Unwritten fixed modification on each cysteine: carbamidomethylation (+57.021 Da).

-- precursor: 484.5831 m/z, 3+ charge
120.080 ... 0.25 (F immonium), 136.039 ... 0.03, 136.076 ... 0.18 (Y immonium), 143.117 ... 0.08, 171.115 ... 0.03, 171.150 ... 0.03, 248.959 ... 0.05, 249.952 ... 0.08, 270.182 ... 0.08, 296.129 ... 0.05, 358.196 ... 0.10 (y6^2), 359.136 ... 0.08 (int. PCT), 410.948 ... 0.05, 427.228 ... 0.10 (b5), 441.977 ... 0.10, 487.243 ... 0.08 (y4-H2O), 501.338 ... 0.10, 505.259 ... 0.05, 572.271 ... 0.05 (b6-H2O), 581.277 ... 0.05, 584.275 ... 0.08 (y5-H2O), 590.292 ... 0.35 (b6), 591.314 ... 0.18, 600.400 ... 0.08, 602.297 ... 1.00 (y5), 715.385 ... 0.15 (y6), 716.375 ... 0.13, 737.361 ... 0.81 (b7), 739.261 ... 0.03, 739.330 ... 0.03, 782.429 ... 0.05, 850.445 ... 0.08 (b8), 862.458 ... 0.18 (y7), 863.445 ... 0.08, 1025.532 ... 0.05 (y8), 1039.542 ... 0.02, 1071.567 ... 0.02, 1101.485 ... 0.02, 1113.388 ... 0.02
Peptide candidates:
1) KGGSPYFLPCTPK (90%)
Mods: only the fixed ones; Chemical formula: C67H102N16O18S; Mass error: -0.3 ppm; Matched intensity: 72%; Bond coverage: 4 of 12; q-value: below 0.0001; Precursor neutral mass: 1450.727 Da

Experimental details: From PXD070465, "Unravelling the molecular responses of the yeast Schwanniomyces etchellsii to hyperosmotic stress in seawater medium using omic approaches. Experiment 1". Proteins were proteolysed with trypsin. Instrument for these spectra: TripleTOF 6600+.